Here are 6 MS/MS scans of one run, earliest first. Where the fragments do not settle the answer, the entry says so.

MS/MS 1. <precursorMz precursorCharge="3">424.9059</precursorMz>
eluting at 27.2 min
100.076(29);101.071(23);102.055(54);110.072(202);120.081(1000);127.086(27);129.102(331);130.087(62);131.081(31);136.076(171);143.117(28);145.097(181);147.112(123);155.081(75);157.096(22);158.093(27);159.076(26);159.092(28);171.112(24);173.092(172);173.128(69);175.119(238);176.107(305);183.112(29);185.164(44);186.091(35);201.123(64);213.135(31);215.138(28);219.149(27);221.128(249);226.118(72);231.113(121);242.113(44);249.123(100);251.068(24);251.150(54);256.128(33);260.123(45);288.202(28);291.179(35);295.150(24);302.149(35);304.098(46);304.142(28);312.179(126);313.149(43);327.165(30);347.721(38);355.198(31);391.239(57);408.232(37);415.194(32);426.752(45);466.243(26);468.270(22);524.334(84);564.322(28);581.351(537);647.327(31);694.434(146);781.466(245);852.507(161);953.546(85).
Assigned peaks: immonium H (110.072) | immonium F (120.081) | internal GV-28 (129.102) | internal AS-28 (131.081) | internal LG-28 (143.117) | internal TA-28 (145.097) | internal TA-18 (155.081) | internal GV (157.096) | y1-17 (158.093) | internal AS (159.076) | internal LG (171.112) | internal TA (173.092) | internal SL-28 (173.128) | y1 (175.119) | internal SL-18 (183.112) | internal SL (201.123) | y3^2 (213.135) | a2 (221.128) | b2-18 (231.113) | internal TAS-18 (242.113) | b2 (249.123) | internal IH (251.150) | internal TAS (260.123) | y5^2 (291.179) | y2-17 (295.150) | b3-18 (302.149) | y2 (312.179) | y6^2 (347.721) | y7^2 (391.239) | y3-17 (408.232) | y8^2 (426.752) | y9-18^2 (468.270) | y4 (524.334) | y5-17 (564.322) | y5 (581.351) | y6 (694.434) | y7 (781.466) | y8 (852.507) | y9 (953.546)
Plausible peptides:
1. FTATASLGVIHR 99%
Matched intensity: 78%; Bond coverage: 10 of 11; Precursor neutral mass: 1271.696 Da

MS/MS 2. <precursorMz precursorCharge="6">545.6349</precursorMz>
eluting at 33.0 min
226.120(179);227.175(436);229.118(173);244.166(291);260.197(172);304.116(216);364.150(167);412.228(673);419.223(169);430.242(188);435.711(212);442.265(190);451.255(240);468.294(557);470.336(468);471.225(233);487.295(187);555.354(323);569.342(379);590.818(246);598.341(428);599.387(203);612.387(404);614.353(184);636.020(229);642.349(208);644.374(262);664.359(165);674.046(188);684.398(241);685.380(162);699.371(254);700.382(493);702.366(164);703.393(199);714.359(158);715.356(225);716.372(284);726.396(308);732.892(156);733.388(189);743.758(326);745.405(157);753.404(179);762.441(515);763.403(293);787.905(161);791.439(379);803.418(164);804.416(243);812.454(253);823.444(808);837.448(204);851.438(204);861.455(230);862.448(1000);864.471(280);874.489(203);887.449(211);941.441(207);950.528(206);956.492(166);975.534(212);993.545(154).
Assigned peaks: y7^2 (419.223) | y4 (468.294) | y5 (569.342) | y10^2 (590.818) | y16^3 (636.020) | y6 (700.382) | y19^3 (743.758) | b15-18^2 (791.439) | y7 (837.448)
Plausible peptides:
1. VPSLHYGTNAPLLHVRPHVPFVHMTPPVR 90%
Matched intensity: 17%; Bond coverage: 7 of 28; Precursor neutral mass: 3267.766 Da

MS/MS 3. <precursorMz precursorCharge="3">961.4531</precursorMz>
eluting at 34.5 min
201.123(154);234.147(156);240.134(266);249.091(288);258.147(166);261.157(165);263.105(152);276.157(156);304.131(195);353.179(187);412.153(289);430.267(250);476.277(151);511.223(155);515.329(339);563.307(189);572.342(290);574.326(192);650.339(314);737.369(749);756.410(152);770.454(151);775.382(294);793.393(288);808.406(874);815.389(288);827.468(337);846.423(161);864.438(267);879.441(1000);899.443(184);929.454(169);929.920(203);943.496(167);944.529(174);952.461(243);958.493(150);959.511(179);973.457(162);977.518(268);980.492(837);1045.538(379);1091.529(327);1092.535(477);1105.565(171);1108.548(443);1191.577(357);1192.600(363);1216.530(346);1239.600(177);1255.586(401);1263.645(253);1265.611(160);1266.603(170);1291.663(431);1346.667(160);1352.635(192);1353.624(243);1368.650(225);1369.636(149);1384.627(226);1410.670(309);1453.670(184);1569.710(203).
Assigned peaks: y2 (234.147) | y4 (430.267) | y6 (574.326) | y8 (770.454) | y9 (827.468) | y10 (958.493) | y11 (1045.538) | y12 (1192.600) | y13 (1263.645) | y14 (1410.670)
Plausible peptides:
1. FPGC[Carbamidomethyl]MRGRTM[Oxidation]YVM[Oxidation]AFSMGPVGSPVSK 50%
2. FPGC[Carbamidomethyl]M[Oxidation]RGRTMYVM[Oxidation]AFSMGPVGSPVSK 25%
3. FPGC[Carbamidomethyl]M[Oxidation]RGRTM[Oxidation]YVMAFSMGPVGSPVSK 15%
Precursor neutral mass: 2881.337 Da

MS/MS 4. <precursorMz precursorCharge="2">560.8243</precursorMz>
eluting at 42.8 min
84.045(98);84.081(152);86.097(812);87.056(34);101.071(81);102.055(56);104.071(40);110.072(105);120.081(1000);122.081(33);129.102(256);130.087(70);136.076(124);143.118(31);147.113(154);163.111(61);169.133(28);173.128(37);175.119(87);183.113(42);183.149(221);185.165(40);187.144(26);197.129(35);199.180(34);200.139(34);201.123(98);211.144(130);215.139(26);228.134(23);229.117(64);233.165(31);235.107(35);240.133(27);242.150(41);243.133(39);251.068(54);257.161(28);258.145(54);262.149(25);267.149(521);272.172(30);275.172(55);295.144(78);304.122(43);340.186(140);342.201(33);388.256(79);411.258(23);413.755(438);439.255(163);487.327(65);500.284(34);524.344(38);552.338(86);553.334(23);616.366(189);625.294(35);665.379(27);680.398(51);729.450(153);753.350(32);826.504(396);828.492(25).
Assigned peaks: immonium E-18 (84.045) | immonium K-17 (84.081) | immonium L/I (86.097) | immonium Q (101.071) | immonium E (102.055) | immonium F (120.081) | y1-18 (129.102) | y1-17 (130.087) | y1 (147.113) | internal PL-28 (183.149) | internal EV-28 (201.123) | internal PL (211.144) | internal LE-28 (215.139) | internal EV (229.117) | internal LQ (242.150) | internal LE (243.133) | y2-18 (257.161) | y2-17 (258.145) | a2 (267.149) | y2 (275.172) | b2 (295.144) | internal PLE (340.186) | internal LEV (342.201) | y3 (388.256) | y7^2 (413.755) | internal PLEV (439.255) | y4 (487.327) | internal PLEVL (552.338) | y5 (616.366) | internal PLEVLQ (680.398) | y6 (729.450) | y7 (826.504)
Plausible peptides:
1. FFPLEVLQK 99%
Matched intensity: 82%; Bond coverage: 7 of 8; Precursor neutral mass: 1119.634 Da

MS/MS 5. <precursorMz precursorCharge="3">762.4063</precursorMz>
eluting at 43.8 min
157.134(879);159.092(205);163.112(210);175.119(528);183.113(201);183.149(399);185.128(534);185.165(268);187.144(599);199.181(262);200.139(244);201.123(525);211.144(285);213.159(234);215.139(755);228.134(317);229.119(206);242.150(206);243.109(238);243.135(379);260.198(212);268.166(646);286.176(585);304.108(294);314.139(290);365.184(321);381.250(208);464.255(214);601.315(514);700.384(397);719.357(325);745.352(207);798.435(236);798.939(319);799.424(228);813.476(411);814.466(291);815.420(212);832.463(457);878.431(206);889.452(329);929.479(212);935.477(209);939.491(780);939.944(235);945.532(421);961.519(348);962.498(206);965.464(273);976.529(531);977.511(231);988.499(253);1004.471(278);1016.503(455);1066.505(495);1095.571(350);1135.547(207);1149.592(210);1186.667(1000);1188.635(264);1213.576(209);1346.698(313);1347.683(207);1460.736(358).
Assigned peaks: a2 (157.134) | b2 (185.128) | b3-18 (268.166) | b3 (286.176) | y3 (365.184) | b4-18 (381.250) | y4 (464.255) | y5 (601.315) | y6 (700.384) | y7 (813.476) | y16-17^2 (935.477) | y8 (976.529) | y10 (1186.667) | y11 (1346.698) | y12 (1460.736)
Plausible peptides:
1. AITIANQLNC[Carbamidomethyl]PLYIVHVMSK 99%
Matched intensity: 32%; Bond coverage: 11 of 19; Precursor neutral mass: 2284.197 Da

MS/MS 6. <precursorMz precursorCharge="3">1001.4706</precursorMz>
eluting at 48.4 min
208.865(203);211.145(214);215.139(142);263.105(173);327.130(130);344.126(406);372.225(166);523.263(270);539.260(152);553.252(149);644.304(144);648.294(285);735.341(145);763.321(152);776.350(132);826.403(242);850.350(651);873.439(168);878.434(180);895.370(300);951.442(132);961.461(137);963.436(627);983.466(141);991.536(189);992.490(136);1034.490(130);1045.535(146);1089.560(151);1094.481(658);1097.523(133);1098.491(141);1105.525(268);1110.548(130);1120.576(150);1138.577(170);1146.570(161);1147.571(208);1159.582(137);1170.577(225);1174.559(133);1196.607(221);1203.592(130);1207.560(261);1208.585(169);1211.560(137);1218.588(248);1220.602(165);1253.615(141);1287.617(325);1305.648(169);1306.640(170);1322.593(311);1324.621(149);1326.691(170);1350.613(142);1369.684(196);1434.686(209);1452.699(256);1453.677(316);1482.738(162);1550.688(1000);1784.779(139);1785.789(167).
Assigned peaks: internal PL (211.145) | internal PMD (344.126) | b5 (523.263) | b10^2 (553.252) | b12-18^2 (644.304) | y5 (648.294) | b7 (735.341) | y6 (763.321) | y7 (850.350) | b8 (895.370) | y8 (963.436) | y9 (1094.481) | b10 (1105.525) | y10 (1207.560) | b11 (1218.588) | b12-18 (1287.617) | b12 (1305.648) | b12 M+1 (1306.640) | y11 (1322.593) | b13-18 (1434.686) | b13 (1452.699) | y13 (1550.688) | y15 (1784.779) | y15 M+1 (1785.789)
Plausible peptides:
1. ASVHQPDC[Carbamidomethyl]PLLSFPMDIMISDNEETR 90%
Matched intensity: 53%; Bond coverage: 14 of 25; Precursor neutral mass: 3001.390 Da

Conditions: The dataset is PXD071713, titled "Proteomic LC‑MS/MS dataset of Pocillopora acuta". The sample originates from Pocillopora acuta. Sample details: material: whole larvae (pool of 10); time: stage 4 settler. Peptides were generated by digestion with trypsin. Peptides were fragmented with HCD and the spectra were recorded on Q Exactive HF.